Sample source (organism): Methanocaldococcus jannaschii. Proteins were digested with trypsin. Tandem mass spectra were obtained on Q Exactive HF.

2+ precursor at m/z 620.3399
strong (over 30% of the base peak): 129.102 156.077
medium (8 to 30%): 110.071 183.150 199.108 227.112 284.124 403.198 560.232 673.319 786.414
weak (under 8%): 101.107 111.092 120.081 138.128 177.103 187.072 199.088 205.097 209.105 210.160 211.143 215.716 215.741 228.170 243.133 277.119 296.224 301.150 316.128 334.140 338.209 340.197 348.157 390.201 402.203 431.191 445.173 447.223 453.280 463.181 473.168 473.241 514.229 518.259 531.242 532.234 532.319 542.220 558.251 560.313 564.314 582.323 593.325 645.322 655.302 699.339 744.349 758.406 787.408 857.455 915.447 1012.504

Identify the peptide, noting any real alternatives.
* KVPEGFEILAH [0.99]

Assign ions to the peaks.
101.11 a1 | 110.07 imm. H | 120.08 imm. F | 156.08 y1 | 210.16 b2-H2O | 211.14 b2-NH3 | 227.11 y2 | 228.17 b2 | 284.12 internal-PEG | 316.13 internal-EGF-H2O | 334.14 internal-EGF | 340.20 y3 | 390.20 internal-FEI | 431.19 internal-PEGF | 447.22 internal-GFEI | 453.28 y4 | 463.18 internal-EGFE | 560.23 internal-PEGFE | 564.31 y5-H2O | 582.32 y5 | 673.32 internal-PEGFEI | 786.41 y7 | 787.41 b7 | 915.45 y8 | 1012.50 y9